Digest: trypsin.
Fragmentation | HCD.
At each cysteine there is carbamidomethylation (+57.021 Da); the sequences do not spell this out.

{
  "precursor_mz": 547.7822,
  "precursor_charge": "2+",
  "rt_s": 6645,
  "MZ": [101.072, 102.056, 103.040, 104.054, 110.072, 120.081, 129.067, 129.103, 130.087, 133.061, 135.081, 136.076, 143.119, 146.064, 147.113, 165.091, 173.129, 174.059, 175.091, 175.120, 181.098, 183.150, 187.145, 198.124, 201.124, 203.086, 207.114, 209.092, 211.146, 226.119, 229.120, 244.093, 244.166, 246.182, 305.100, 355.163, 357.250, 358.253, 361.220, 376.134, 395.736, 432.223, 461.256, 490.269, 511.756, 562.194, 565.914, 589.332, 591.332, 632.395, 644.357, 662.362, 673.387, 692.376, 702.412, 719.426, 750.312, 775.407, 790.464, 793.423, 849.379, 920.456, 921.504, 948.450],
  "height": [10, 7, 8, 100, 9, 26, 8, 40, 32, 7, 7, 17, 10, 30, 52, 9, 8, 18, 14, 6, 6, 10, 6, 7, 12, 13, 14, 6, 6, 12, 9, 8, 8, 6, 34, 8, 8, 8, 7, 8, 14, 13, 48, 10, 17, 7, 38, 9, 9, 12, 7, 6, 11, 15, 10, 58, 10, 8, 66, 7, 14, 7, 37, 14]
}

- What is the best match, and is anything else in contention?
  [Acetyl]-MMASMRVVK
Chance of being right: 0.99
Next best: none

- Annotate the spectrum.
  Imm-M = 104.05, y1-H2O = 129.10, y1-NH3 = 130.09, a1 = 146.06, y1 = 147.11, b1 = 174.06, internal MA-CO = 175.09, internal MA = 203.09, y2 = 246.18, b2 = 305.10, b3 = 376.13, y7++ = 395.74, y8++ = 461.26, y5 = 632.40, y6 = 719.43, b6 = 750.31, y7 = 790.46, b7 = 849.38, a8 = 920.46, y8 = 921.50, b8 = 948.45

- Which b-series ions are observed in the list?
  b1, b2, b3, b6, b7 and b8.